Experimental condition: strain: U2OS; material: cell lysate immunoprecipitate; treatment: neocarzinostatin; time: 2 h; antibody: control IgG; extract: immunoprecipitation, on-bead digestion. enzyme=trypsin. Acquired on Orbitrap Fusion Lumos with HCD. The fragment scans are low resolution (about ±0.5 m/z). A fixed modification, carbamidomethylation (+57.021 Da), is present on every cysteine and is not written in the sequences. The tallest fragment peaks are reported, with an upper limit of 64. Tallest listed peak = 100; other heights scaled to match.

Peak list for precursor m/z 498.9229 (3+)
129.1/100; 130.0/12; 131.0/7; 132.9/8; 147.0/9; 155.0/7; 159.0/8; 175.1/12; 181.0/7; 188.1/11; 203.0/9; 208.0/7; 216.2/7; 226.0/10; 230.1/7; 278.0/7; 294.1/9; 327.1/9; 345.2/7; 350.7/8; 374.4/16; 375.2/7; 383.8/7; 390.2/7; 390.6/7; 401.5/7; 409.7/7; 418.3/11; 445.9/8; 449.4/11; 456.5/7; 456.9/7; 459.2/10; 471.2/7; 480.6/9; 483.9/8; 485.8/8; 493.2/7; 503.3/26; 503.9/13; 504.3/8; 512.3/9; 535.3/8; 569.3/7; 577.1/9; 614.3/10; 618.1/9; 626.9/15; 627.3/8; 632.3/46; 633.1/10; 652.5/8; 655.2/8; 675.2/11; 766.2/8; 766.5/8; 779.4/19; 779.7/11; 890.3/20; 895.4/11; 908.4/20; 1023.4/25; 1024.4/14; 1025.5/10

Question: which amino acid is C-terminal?
Residue: lysine (K).

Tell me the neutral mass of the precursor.
1493.747 Da. Working: subtract the proton mass 1.00728 from the m/z, then multiply by 3.

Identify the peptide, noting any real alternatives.
KNTKDEFEERAK
Match confidence: 0.99

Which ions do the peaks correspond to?
  129.1 y1-H2O
  147.0 y1
  294.1 b5++
  327.1 b3-NH3
  390.2 y6++
  418.3 y10+++
  503.3 y4
  512.3 y8++
  569.3 b5-H2O
  614.3 y5-H2O
  626.9 y10++
  632.3 y5
  633.1 y5 isotope
  779.4 y6
  908.4 y7
  1023.4 y8
  1024.4 y8 isotope

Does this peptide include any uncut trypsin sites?
Total missed: 3 (after K1, K4 and R10).